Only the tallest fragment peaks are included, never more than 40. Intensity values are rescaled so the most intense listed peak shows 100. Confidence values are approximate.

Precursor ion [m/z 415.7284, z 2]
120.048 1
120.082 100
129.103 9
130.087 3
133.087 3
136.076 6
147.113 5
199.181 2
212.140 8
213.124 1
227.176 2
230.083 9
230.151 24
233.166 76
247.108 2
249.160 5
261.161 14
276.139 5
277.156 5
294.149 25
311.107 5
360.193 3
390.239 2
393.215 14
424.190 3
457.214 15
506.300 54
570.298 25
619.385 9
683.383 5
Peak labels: 147.113 y1 +K | 294.149 y2 +M(+15.99) | 457.214 y3 +Y | 570.298 y4 +L | 683.383 y5 +L | 261.161 b2 +FL | 129.103 y1-H2O | 130.087 y1-NH3 | 230.151 y2-CH4SO | 276.139 y2-H2O | 393.215 y3-CH4SO | 506.300 y4-CH4SO | 619.385 y5-CH4SO | 233.166 a2 | 199.181 internal-LL-CO | 227.176 internal-LL | 249.160 internal-LY-CO | 277.156 internal-LY | 311.107 internal-YM(+15.99) | 390.239 internal-LLY | 424.190 internal-LYM(+15.99) | 120.082 imm. F | 136.076 imm. Y
Peptide candidates:
#1 FLLYM(+15.99)K (near certain)
Calculated monoisotopic mass: 829.4408 Da; Mass error: +1.7 ppm; Intensity explained: 94%; Precursor neutral mass: 829.442 Da; Order not shown by the fragments: none

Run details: The analysed material came from Homo sapiens. Precursors were fragmented using HCD.